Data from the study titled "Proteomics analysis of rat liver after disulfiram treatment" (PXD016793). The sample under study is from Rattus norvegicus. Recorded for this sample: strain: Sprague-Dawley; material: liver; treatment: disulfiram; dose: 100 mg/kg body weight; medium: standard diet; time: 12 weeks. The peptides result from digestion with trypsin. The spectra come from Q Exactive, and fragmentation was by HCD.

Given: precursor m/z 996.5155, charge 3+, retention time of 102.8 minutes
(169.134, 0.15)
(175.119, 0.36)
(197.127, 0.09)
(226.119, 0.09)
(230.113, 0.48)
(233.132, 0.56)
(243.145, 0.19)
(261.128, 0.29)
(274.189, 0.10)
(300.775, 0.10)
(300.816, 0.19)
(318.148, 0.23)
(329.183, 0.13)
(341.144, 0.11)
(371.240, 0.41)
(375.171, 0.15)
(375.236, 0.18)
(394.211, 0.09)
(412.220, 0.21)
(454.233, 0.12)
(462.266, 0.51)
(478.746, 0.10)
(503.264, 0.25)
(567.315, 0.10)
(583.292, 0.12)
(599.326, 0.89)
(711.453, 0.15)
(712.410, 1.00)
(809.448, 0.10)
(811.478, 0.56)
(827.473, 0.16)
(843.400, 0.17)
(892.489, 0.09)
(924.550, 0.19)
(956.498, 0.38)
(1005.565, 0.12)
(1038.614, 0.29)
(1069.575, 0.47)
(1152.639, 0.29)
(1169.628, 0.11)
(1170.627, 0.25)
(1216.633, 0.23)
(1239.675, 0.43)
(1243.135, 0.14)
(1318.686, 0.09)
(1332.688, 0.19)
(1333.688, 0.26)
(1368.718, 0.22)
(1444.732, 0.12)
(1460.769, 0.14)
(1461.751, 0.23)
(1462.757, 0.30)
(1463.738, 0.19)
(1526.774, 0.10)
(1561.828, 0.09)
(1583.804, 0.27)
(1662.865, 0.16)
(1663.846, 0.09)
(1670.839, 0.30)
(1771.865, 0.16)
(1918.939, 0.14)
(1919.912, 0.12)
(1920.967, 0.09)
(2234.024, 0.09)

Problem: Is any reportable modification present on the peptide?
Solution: Yes, the peptide is modified: oxidation on M1.

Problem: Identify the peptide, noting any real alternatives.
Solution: M[+15.9949]IGGKPQDIIFTSGGTESNNLVIHSTVR
Match confidence: near certain, 99%

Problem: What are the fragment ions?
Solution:
y1 175.119
b2-CH4SO 197.127
int PQ 226.119
a2 233.132
int GGK 243.145
b2 261.128
y2 274.189
b3 318.148
int PQD 341.144
b4 375.171
y3 375.236
y4 462.266
b9^2 478.746
b5 503.264
int PQDII 567.315
b6-NH3 583.292
y5 599.326
y6 712.410
y7 811.478
b8 843.400
b9-CH4SO 892.489
y8 924.550
b9 956.498
b10-CH4SO 1005.565
y9 1038.614
b10 1069.575
y10 1152.639
b11 1216.633
y11 1239.675
y23^2 1243.135
y12 1368.718
b14-NH3 1444.732
b14 1461.751
b14 isotope 1462.757
y14 1526.774
y15 1583.804
y16 1670.839
y17 1771.865
y18 1918.939

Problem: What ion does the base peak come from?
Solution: Ion y6 is the peak at m/z 712.410: the last 6 residues (IHSTVR), charge 1+.

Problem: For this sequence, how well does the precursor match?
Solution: The computed m/z is 996.5133; the error is therefore +2.2 ppm.

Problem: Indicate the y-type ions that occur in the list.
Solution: y1, y2, y3, y4, y5, y6, y7, y8, y9, y10, y11, y12, y14, y15, y16, y17, y18 and y23.